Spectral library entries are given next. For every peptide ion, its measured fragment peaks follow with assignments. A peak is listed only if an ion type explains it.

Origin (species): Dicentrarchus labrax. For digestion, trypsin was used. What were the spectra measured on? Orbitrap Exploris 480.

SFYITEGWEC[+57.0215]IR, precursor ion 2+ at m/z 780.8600
120.081 232 imm(F)
133.043 61 imm(C(cam))
136.076 999 imm(Y)
159.092 70 imm(W)
175.119 148 y1
187.144 68 internal-IT-CO
197.129 61 internal-IT-H2O
207.113 493 a2
215.139 73 internal-IT
235.108 475 b2
249.160 218 internal-YI-CO
277.155 77 internal-YI
398.171 355 b3
448.235 89 y3
577.278 118 y4
763.358 136 y5
820.377 500 y6
949.420 309 y7
1050.468 846 y8
1163.552 354 y9
1326.616 177 y10
Confidence: confident

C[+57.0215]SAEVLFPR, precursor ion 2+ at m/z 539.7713
120.081 999 imm(F)
133.043 328 a1
220.076 279 a2
419.238 295 y3
532.324 315 y4
631.391 371 y5
760.434 330 y6
831.471 579 y7
918.501 266 y8
Confidence: confident

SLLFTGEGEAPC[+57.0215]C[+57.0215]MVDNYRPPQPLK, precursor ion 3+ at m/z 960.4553
120.081 270 imm(F)
129.102 185 y1-H2O
130.086 121 y1-NH3
147.113 160 y1
173.128 790 a2
201.123 999 b2
249.123 117 internal-FT
314.207 579 b3
357.250 250 y3
679.413 307 y6
937.940 820 y15++
973.459 337 y16++
1066.495 273 y18++
1112.625 215 y9
1159.522 359 y20++
1210.056 329 y21++
1227.647 235 y10
1283.591 166 y22++
1326.716 128 y11
1874.868 177 y15
Confidence: confident

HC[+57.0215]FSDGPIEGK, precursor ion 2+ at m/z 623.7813
129.102 999 y1-H2O
130.087 154 y1-NH3
133.044 132 imm(C(cam))
147.113 318 y1
186.125 93 y2-H2O
204.135 323 y2
298.098 386 b2
315.170 182 y3-H2O
333.180 133 y3
600.333 224 y6
647.236 119 b5
704.240 191 b6
802.406 106 y8
949.457 236 y9
Confidence: confident